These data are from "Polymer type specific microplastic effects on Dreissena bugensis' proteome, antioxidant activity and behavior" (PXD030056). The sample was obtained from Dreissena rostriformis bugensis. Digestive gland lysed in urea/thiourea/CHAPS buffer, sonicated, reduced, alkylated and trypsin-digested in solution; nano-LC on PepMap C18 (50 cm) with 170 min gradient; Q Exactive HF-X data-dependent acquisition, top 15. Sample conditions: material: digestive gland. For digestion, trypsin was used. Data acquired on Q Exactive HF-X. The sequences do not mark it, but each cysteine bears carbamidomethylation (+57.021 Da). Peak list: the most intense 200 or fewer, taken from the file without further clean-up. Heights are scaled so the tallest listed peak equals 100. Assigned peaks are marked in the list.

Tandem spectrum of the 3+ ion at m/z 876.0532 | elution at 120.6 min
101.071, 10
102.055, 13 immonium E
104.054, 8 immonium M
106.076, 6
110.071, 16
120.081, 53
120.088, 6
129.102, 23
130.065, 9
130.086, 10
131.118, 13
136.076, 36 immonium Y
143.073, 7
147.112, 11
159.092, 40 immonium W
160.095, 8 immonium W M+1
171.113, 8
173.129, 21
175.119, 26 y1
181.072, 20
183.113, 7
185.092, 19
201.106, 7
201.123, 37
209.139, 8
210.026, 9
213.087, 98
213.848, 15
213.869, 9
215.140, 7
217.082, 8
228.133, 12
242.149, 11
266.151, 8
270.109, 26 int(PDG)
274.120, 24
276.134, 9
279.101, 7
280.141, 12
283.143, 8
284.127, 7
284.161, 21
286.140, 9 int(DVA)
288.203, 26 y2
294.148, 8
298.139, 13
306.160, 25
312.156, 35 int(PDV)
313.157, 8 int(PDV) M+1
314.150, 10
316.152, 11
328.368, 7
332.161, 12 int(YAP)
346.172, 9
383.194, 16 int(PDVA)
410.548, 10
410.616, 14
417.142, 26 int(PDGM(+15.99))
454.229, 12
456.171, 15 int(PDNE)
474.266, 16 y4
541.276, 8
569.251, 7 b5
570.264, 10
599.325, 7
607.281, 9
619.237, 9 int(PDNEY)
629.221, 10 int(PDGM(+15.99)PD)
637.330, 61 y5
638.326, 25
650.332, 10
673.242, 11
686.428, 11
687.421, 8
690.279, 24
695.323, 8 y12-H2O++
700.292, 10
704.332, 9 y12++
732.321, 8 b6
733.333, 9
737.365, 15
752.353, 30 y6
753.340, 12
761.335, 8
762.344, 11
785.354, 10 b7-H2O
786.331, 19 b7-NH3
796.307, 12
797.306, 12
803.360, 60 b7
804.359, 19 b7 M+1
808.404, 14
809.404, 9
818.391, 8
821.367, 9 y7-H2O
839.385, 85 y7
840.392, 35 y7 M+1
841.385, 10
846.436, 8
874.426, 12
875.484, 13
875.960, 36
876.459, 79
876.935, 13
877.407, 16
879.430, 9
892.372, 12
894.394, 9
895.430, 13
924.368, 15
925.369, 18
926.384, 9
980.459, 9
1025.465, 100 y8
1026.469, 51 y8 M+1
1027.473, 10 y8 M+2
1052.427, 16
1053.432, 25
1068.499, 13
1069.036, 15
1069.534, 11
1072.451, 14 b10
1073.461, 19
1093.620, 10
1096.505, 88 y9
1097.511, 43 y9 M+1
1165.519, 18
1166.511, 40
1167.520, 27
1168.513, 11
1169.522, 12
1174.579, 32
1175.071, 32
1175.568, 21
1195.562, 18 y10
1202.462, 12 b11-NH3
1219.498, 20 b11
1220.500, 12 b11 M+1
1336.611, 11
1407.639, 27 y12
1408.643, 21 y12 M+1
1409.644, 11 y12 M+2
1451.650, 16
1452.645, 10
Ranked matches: {"LPDNEYAPDGM(+15.99)PDVAWSDYGELR": 0.99}
Formula: C115H164N28O41S
Order not fixed by the main ion series: L1-E5, P8-G10, P12-D13, G20-E21